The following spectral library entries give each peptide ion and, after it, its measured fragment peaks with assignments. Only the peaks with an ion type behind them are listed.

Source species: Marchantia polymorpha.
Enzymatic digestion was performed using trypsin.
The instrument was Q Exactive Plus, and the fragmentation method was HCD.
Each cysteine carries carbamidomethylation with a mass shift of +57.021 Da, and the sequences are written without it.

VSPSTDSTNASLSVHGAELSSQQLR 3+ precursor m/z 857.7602
110.07 ... 12 imm. H
157.10 ... 15 internal-SP-CO
159.11 ... 15 a_2
167.08 ... 5 internal-SP-H2O
175.12 ... 15 y_1
185.09 ... 21 internal-SP
187.11 ... 13 b_2
268.13 ... 10 internal-PST-H2O
286.14 ... 3 internal-PST
401.16 ... 15 internal-PSTD
613.32 ... 18 y_11++
662.85 ... 4 y_12++
706.36 ... 6 y_13++
718.38 ... 11 y_6
762.90 ... 4 y_14++
795.72 ... 100 y_23+++
806.42 ... 20 y_15++
824.73 ... 10 y_24+++
831.46 ... 5 y_7
841.94 ... 12 y_16++
852.08 ... 4 precursor-NH3+++
898.96 ... 14 y_17++
949.49 ... 16 y_18++
960.50 ... 6 y_8
993.00 ... 24 y_19++
1031.54 ... 7 y_9
1050.51 ... 26 y_20++
1088.57 ... 25 y_10
1101.04 ... 28 y_21++
1135.54 ... 5 y_22-H2O++
1144.55 ... 25 y_22++
1184.57 ... 3 y_23-NH3++
1193.07 ... 21 y_23++
1225.63 ... 18 y_11
1411.70 ... 8 y_13
Conf.: 99%